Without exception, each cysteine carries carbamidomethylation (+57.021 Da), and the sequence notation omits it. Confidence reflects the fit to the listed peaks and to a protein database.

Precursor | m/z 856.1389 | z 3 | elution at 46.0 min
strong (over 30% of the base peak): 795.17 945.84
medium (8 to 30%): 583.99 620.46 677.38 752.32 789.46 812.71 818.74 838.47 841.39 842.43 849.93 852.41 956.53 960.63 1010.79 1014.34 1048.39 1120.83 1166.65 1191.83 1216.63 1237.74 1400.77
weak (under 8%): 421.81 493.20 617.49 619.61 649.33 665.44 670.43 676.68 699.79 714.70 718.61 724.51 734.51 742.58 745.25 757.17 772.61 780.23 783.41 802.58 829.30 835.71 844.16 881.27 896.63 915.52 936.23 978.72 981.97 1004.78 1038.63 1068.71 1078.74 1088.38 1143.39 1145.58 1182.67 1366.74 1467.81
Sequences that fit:
#1 IAPEEHPVLLTEAPLNPKANREK (0.99)
Molecular formula: C114H188N32O35
Calculated mass: 2565.3915 Da
Precursor error: +1.3 ppm
Intensity explained: 54%
Source protein: Actin, aortic smooth muscle-like (LOC110073536, A0A6J0SU20)
Organism: Pogona vitticeps
Neutral mass: 2565.395 Da
Peak assignments: 795.17 is y21 3+ | 945.84 is y17 2+ | 1166.65 is y10 | 1191.83 is y21 2+ | 842.43 is y7 | 818.74 is y22 3+ | 1014.34 is y18 2+ | 1400.77 is b13 | 583.99 is y10 2+ | 956.53 is y8 | 677.38 is b6 | 1237.74 is y11 | 838.47 is y15-H2O 2+ | 734.51 is y13 2+ | 619.61 is y11 2+ | 421.81 is y7 2+ | 1078.74 is y19 2+ | 1467.81 is y13 | 617.49 is y5 | 665.44 is b12 2+ | 1366.74 is y12 | 649.33 is a6

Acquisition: Derived from Pogona vitticeps. Enzymatic digestion was performed using trypsin. Instrument = Orbitrap Fusion Lumos. MS2 resolution: low (0.5 m/z tolerance).